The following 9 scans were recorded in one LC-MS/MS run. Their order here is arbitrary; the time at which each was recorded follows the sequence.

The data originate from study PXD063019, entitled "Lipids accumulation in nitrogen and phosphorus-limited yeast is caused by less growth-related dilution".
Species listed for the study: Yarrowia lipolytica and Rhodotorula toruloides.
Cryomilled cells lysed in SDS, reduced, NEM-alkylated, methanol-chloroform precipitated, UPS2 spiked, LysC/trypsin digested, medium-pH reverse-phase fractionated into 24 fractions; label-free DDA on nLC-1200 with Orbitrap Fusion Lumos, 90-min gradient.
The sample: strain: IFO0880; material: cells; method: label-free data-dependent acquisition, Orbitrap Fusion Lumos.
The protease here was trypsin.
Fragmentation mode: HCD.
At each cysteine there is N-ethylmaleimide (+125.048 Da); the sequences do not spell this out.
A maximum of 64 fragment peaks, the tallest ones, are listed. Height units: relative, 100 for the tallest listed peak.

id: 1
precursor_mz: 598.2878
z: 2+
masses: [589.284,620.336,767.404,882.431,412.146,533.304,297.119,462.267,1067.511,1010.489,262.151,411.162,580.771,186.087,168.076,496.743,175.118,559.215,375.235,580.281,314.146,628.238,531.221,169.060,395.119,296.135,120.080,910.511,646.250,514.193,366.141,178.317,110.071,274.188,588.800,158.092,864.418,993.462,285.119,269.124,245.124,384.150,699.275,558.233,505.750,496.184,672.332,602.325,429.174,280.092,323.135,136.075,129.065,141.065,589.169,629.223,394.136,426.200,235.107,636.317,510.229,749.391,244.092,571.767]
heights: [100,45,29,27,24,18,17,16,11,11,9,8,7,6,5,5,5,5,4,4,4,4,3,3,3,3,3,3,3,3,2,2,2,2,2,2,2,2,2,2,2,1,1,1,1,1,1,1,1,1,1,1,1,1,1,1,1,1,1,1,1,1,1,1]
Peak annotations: 175.118 (y1); 262.151 (y2); 375.235 (y3); 462.267 (y4); 533.304 (y5); 620.336 (y6); 767.404 (y7); 882.431 (y8); 1010.489 (y9); 505.750 (y9++); 1067.511 (y10); 186.087 (b2); 314.146 (b3); 429.174 (b4); 245.124 (y2-NH3); 602.325 (y6-H2O); 749.391 (y7-H2O); 864.418 (y8-H2O); 993.462 (y9-NH3); 496.743 (y9-H2O++); 168.076 (b2-H2O); 169.060 (b2-NH3); 296.135 (b3-H2O); 297.119 (b3-NH3); 411.162 (b4-H2O); 412.146 (b4-NH3); 558.233 (b5-H2O); 559.215 (b5-NH3); 646.250 (b6-NH3); 158.092 (a2); 589.284 (precursor-H2O++); 235.107 (int FS); 244.092 (int QD); 120.080 (imm(F))
Best hit: QGQDFSASISR [confident]
RT: 34.1 min

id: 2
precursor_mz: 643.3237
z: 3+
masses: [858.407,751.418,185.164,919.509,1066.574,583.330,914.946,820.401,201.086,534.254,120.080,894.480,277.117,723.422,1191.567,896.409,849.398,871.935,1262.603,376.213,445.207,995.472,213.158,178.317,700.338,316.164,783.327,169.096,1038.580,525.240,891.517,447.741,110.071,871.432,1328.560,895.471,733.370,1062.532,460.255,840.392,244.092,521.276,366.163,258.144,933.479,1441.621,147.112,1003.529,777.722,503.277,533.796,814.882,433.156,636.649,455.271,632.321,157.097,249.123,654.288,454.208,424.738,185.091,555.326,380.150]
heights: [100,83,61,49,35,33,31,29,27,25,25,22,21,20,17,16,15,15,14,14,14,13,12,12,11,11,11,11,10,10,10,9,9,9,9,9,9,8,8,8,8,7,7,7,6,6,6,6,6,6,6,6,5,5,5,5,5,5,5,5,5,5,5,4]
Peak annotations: 147.112 (y1); 503.277 (y4); 632.321 (y5); 733.370 (y6); 820.401 (y7); 933.479 (y8); 1062.532 (y9); 1191.567 (y10); 1262.603 (y11); 700.338 (y12++); 814.882 (y14++); 858.407 (y15++); 914.946 (y16++); 213.158 (b2); 995.472 (b9); 258.144 (y2-NH3); 849.398 (b8-NH3); 185.164 (a2); 433.156 (int STED); 110.071 (imm(H))
Best hit: VISTQHAEEISTEDLQK [confident]
RT: 39.8 min

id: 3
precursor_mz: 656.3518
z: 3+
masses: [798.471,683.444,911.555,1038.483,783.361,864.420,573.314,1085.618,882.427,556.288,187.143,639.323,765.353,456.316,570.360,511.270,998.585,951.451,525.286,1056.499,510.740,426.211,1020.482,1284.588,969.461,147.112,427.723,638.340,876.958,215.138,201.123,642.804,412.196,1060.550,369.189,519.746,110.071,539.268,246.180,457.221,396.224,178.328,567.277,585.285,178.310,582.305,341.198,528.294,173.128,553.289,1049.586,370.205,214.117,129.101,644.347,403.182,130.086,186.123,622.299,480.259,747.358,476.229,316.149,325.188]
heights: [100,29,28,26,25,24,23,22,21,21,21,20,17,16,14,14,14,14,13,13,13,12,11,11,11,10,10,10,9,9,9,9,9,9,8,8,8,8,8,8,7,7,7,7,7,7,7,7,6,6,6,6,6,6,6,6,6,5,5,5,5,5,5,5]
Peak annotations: 147.112 (y1); 246.180 (y2); 456.316 (y4); 570.360 (y5); 683.444 (y6); 798.471 (y7); 911.555 (y8); 998.585 (y9); 1085.618 (y10); 876.958 (y17++); 215.138 (b2); 783.361 (b8); 882.427 (b9); 969.461 (b10); 1056.499 (b11); 642.804 (b13++); 129.101 (y1-H2O); 130.086 (y1-NH3); 765.353 (b8-H2O); 864.420 (b9-H2O); 951.451 (b10-H2O); 476.229 (b10-H2O++); 1038.483 (b11-H2O); 519.746 (b11-H2O++); 747.358 (b15-H2O++); 187.143 (a2); 173.128 (int SL-CO); 201.123 (int SL); 316.149 (int SLD); 325.188 (int INP); 403.182 (int SSLD); 110.071 (imm(H))
Best hit: TLAAHDSSVSSLDINPLVK [confident]
RT: 63.2 min

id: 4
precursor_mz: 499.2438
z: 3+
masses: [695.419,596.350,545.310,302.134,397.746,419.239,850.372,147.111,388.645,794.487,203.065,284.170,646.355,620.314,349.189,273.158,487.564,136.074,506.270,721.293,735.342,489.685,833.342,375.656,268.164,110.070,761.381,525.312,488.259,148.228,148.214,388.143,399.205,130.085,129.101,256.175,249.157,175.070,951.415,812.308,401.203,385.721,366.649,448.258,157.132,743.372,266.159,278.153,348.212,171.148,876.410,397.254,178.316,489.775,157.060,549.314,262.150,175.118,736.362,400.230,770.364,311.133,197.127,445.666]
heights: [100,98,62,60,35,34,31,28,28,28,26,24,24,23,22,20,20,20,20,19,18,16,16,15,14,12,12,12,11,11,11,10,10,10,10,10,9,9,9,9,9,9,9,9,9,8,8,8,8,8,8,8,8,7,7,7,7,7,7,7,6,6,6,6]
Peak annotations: 147.111 (y1); 278.153 (y2); 349.189 (y3); 448.258 (y4); 545.310 (y5); 273.158 (y5++); 646.355 (y6); 761.381 (y7); 876.410 (y8); 256.175 (b2); 419.239 (b3); 506.270 (b4); 620.314 (b5); 735.342 (b6); 850.372 (b7); 951.415 (b8); 129.101 (y1-H2O); 130.085 (y1-NH3); 743.372 (y7-H2O); 488.259 (b4-H2O); 833.342 (b7-NH3); 268.164 (int PVA); 399.205 (int PVAM); 136.074 (imm(Y))
Best hit: RVYSNN(+0.98)DTPVAMK [confident]
RT: 29.8 min

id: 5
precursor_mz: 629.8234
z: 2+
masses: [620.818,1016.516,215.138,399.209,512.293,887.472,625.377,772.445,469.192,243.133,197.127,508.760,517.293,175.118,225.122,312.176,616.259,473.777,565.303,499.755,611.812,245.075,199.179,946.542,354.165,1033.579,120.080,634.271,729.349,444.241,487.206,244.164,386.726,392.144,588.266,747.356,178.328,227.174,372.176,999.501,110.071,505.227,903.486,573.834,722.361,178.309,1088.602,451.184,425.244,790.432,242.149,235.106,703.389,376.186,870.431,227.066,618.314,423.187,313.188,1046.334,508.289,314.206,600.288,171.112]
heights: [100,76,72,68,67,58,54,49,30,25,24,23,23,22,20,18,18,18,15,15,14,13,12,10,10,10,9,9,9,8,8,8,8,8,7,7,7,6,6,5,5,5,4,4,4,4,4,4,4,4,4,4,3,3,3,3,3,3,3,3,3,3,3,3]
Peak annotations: 175.118 (y1); 312.176 (y2); 399.209 (y3); 512.293 (y4); 625.377 (y5); 313.188 (y5++); 772.445 (y6); 386.726 (y6++); 887.472 (y7); 444.241 (y7++); 1016.516 (y8); 508.760 (y8++); 565.303 (y9++); 243.133 (b2); 372.176 (b3); 487.206 (b4); 634.271 (b5); 747.356 (b6); 499.755 (y8-H2O++); 225.122 (b2-H2O); 354.165 (b3-H2O); 469.192 (b4-H2O); 616.259 (b5-H2O); 729.349 (b6-H2O); 215.138 (a2); 620.818 (precursor-H2O++); 199.179 (int LL-CO); 227.066 (int ED-H2O); 227.174 (int LL); 245.075 (int ED); 314.206 (int LLS); 376.186 (int DFL); 392.144 (int EDF); 505.227 (int LEDF); 110.071 (imm(H)); 120.080 (imm(F))
Best hit: ELEDFLLSHR [confident]
RT: 66.5 min

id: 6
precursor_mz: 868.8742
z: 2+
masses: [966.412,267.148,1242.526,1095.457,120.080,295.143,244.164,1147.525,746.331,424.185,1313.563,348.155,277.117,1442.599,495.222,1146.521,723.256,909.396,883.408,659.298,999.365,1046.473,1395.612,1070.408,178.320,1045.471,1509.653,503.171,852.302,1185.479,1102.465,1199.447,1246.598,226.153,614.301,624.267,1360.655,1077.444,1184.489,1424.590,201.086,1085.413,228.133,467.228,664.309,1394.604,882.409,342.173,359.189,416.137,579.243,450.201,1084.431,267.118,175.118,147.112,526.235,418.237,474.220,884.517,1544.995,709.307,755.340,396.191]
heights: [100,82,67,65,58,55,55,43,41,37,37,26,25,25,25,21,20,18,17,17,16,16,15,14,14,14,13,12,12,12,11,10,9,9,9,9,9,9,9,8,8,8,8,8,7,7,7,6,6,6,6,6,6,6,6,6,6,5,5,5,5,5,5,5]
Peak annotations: 147.112 (y1); 244.164 (y2); 359.189 (y3); 474.220 (y4); 659.298 (y6); 746.331 (y7); 909.396 (y8); 966.412 (y9); 1095.457 (y10); 1242.526 (y11); 1313.563 (y12); 1442.599 (y13); 295.143 (b2); 424.185 (b3); 495.222 (b4); 226.153 (y2-H2O); 1077.444 (y10-H2O); 1424.590 (y13-H2O); 267.148 (a2); 396.191 (a3); 467.228 (a4); 201.086 (int EA); 277.117 (int FE); 348.155 (int FEA); 416.137 (int GQDD); 120.080 (imm(F))
Best hit: FFEAFEGYSGQDDPK [confident]
RT: 63.4 min

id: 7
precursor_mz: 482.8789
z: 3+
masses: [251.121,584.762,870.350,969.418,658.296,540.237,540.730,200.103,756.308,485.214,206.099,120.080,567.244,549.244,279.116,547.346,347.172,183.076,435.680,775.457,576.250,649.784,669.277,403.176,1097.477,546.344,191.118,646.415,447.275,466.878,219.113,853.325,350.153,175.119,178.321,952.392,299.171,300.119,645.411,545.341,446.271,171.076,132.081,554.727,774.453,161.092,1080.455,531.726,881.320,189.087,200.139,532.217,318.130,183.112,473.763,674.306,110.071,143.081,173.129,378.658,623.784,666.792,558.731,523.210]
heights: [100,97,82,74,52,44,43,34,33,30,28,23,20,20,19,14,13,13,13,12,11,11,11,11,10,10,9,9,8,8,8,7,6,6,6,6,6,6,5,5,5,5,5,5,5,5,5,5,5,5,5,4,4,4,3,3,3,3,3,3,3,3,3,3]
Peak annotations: 175.119 (y1); 403.176 (y2); 540.237 (y3); 669.277 (y4); 756.308 (y5); 378.658 (y5++); 870.350 (y6); 435.680 (y6++); 969.418 (y7); 485.214 (y7++); 1097.477 (y8); 549.244 (y8++); 584.762 (y9++); 658.296 (y10++); 279.116 (b2); 350.153 (b3); 523.210 (y3-NH3); 853.325 (y6-NH3); 952.392 (y7-NH3); 1080.455 (y8-NH3); 540.730 (y8-NH3++); 576.250 (y9-NH3++); 649.784 (y10-NH3++); 251.121 (a2); 191.118 (int FA-CO); 200.103 (int AQ); 219.113 (int FA); 299.171 (int AQV); 347.172 (int FAQ); 110.071 (imm(H)); 120.080 (imm(F))
Best hit: MFAQVNSEHCR [confident]
RT: 35.6 min

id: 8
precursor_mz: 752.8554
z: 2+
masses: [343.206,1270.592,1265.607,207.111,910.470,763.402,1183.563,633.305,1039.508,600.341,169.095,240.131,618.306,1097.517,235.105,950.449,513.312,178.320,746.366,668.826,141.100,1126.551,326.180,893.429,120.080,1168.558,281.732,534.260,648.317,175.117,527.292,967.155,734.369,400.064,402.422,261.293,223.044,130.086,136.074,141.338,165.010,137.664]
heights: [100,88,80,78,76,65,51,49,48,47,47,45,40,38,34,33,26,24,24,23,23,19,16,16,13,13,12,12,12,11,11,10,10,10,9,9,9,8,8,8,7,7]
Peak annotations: 175.117 (y1); 343.206 (y3); 513.312 (y5); 600.341 (y6); 763.402 (y7); 910.470 (y8); 1039.508 (y9); 1126.551 (y10); 1183.563 (y11); 1270.592 (y12); 235.105 (b2); 326.180 (y3-NH3); 207.111 (a2); 141.100 (int PA-CO); 169.095 (int PA); 120.080 (imm(F)); 136.074 (imm(Y))
Best hit: SFSGSEFYSGIPAR [confident]
RT: 57.5 min

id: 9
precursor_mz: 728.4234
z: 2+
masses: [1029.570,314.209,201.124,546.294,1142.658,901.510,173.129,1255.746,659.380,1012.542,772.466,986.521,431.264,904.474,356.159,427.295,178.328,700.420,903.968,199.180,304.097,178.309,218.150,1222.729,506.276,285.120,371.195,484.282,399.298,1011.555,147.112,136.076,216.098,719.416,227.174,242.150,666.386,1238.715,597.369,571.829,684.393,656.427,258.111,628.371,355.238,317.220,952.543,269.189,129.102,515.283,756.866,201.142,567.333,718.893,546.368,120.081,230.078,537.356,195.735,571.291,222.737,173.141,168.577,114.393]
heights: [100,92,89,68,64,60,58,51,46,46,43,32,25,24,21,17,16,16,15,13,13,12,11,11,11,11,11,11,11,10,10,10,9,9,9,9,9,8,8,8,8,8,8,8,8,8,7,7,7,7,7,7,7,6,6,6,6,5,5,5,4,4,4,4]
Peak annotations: 147.112 (y1); 218.150 (y2); 317.220 (y3); 431.264 (y4); 546.294 (y5); 659.380 (y6); 772.466 (y7); 901.510 (y8); 1029.570 (y9); 515.283 (y9++); 1142.658 (y10); 571.829 (y10++); 1255.746 (y11); 628.371 (y11++); 201.124 (b2); 314.209 (b3); 427.295 (b4); 684.393 (b6); 1238.715 (b11); 129.102 (y1-H2O); 1011.555 (y9-H2O); 1012.542 (y9-NH3); 506.276 (y9-H2O++); 666.386 (b6-H2O); 173.129 (a2); 399.298 (a4); 719.416 (precursor-H2O++); 230.078 (int N(+0.98)N); 242.150 (int IQ); 258.111 (int QE); 355.238 (int LIQ); 371.195 (int IQE); 484.282 (int LIQE)
Best hit: TVLIQELIN(+0.98)NVAK [confident]
RT: 75.3 min